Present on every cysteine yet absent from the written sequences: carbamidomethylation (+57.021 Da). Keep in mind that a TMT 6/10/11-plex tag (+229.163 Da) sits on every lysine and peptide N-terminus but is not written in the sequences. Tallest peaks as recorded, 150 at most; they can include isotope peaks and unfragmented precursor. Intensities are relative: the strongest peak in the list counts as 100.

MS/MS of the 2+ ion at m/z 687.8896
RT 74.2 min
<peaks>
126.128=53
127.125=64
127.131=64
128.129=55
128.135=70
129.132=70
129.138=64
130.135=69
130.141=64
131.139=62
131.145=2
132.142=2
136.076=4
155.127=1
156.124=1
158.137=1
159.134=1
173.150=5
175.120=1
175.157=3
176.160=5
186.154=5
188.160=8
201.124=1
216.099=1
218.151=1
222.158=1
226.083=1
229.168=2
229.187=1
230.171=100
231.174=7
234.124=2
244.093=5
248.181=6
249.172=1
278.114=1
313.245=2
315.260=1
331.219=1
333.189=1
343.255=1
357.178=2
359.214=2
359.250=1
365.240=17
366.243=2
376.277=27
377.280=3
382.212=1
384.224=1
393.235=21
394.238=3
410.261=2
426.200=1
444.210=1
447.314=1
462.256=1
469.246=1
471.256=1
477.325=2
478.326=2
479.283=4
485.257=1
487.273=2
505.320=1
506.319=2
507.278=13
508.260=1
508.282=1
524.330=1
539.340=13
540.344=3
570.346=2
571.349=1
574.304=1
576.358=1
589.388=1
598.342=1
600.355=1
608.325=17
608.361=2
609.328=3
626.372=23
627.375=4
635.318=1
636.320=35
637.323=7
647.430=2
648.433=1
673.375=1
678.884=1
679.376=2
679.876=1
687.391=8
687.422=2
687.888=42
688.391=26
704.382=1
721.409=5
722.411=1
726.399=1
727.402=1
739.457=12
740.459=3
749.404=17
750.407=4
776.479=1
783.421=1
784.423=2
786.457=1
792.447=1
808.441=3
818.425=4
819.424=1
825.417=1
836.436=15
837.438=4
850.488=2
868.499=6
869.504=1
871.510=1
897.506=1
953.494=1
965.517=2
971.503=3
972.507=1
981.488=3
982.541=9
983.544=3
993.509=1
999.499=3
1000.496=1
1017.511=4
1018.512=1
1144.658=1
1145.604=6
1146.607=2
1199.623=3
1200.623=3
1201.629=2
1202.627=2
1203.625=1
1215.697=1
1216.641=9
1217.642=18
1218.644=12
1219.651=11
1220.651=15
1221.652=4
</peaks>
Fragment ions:
376.277: y1 +K
539.340: y2 +Y
626.372: y3 +S
739.457: y4 +L
868.499: y5 +E
982.541: y6 +N
393.235: b1 +Y
507.278: b2 +N
636.320: b3 +E
749.404: b4 +L
836.436: b5 +S
999.499: b6 +Y
359.250: y1-NH3
608.361: y3-H2O
850.488: y5-H2O
965.517: y6-NH3
818.425: b5-H2O
981.488: b6-H2O
365.240: a1
479.283: a2
608.325: a3
721.409: a4
808.441: a5
971.503: a6
678.884: parent-H2O 2+
679.376: parent-NH3 2+
687.888: parent 2+
201.124: int LS
216.099: int NE-CO
226.083: int NE-H2O
244.093: int NE
357.178: int NEL
444.210: int NELS
136.076: immonium Y
230.171: whole tag
126.128: reporter ion
127.125: reporter ion
127.131: reporter ion
128.129: reporter ion
128.135: reporter ion
129.132: reporter ion
129.138: reporter ion
130.135: reporter ion
130.141: reporter ion
131.139: reporter ion
131.145: reporter ion
132.142: reporter ion isotope
231.174: whole tag isotope
366.243: a1 isotope
377.280: y1 isotope
394.238: b1 isotope
508.282: b2 isotope
540.344: y2 isotope
609.328: a3 isotope
627.375: y3 isotope
637.323: b3 isotope
679.876: parent-NH3 2+ isotope
688.391: parent 2+ isotope
722.411: a4 isotope
740.459: y4 isotope
750.407: b4 isotope
819.424: b5-H2O isotope
837.438: b5 isotope
869.504: y5 isotope
972.507: a6 isotope
983.544: y6 isotope
1000.496: b6 isotope
Putative peptide: YNELSYK (99%)
Monoisotopic mass: 1373.7597 Da
Precursor error: +3.6 ppm
Bond coverage: 6 of 6
Source protein: COP9 signalosome complex subunit 4 (Cops4, O88544)
Location: 208-214

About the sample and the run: Species of origin: Mus musculus. Sample conditions: material: spinal cord, Triton X-100 insoluble fraction; extract: 0.5% Triton X-100 insoluble fraction. Cleaved with trypsin. Spectra were acquired on Orbitrap Fusion Lumos.